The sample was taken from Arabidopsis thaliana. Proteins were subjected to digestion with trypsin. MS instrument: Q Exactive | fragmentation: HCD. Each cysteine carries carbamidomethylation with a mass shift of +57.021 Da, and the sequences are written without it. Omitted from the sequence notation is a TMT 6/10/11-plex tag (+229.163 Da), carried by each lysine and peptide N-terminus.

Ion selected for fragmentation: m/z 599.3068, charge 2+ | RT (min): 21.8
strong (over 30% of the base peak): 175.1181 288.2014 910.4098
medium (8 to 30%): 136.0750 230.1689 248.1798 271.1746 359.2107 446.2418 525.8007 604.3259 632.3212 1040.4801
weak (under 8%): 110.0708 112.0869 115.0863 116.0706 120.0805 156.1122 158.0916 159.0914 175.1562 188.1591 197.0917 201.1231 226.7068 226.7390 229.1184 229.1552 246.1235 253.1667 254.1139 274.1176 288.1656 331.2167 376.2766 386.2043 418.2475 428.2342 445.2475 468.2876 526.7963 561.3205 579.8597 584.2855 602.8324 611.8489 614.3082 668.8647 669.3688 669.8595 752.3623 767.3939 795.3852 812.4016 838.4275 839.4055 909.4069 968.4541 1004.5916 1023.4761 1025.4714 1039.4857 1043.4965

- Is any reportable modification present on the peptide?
  No.

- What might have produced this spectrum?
  ESWYDLR [99%]

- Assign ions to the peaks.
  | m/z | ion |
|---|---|
| 288.2014 | y2 |
| 910.4098 | b5 |
| 175.1181 | y1 |
| 230.1689 | intact tag |
| 632.3212 | b3 |
| 446.2418 | b2 |
| 359.2107 | b1 |
| 136.0750 | imm Y |
| 271.1746 | y2-NH3 |
| 604.3259 | a3 |
| 158.0916 | y1-NH3 |
| 795.3852 | b4 |
| 331.2167 | a1 |
| 839.4055 | y6 |
| 767.3939 | a4 |
| 112.0869 | imm R-NH3 |
| 159.0914 | imm W |
| 418.2475 | a2 |
| 201.1231 | int. DL-CO |
| 274.1176 | int. SW |
| 386.2043 | y3-NH3 |
| 614.3082 | b3-H2O |
| 752.3623 | y5 |
| 246.1235 | int. SW-CO |
| 428.2342 | b2-H2O |
| 229.1184 | int. DL |

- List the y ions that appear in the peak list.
  y1, y2, y5 and y6.

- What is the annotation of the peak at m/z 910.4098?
  m/z 910.4098 is assigned as b5, that is, the first 5 residues (ESWYD), charge 1+.

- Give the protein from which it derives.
  Probable glucan 1,3-alpha-glucosidase (PSL5, Q9FN05), residues 743 to 749; it is shared, with other genes numbering 3.

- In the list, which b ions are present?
  b1, b2, b3, b4 and b5.